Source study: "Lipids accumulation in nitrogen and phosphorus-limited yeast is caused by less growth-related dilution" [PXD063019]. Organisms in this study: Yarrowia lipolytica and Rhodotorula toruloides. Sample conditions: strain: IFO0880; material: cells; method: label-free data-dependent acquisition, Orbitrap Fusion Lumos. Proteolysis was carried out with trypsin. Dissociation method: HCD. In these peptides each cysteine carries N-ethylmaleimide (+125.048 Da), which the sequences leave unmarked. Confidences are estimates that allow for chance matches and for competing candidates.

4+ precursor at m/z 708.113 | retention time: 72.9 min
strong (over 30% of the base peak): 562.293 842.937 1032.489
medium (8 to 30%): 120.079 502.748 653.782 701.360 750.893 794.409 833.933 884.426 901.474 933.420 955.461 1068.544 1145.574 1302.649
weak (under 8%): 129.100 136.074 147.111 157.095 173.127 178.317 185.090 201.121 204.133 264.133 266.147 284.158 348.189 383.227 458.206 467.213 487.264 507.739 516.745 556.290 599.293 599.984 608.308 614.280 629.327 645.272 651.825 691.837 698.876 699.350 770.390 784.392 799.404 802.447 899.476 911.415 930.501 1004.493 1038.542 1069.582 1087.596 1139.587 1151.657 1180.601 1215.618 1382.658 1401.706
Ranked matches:
1) TGFGHVNYGVIPSVVYTHPEVAW[Oxidation]VGK [70%]
Fragment annotation: 120.079 Imm-F; 129.100 y(1)-18; 136.074 Imm-Y; 147.111 y(1); 157.095 internal-GV; 185.090 internal-PS; 204.133 y(2); 266.147 internal-PSV-18; 284.158 internal-PSV; 383.227 internal-PSVV; 458.206 b(9)-18^2+; 467.213 b(9)^2+; 487.264 y(4)-18; 507.739 b(10)-18^2+; 516.745 b(10)^2+; 562.293 y(15)^3+; 599.293 b(6); 599.984 y(16)^3+; 651.825 y(11)^2+; 701.360 y(12)^2+; 750.893 y(13)^2+; 794.409 y(14)^2+; 833.933 y(15)-18^2+; 842.937 y(15)^2+; 899.476 y(16)^2+; 901.474 y(8); 933.420 b(9); 1004.493 b(19)-18^2+; 1032.489 b(10); 1038.542 y(9); 1139.587 y(10); 1145.574 b(11); 1302.649 y(11); 1401.706 y(12)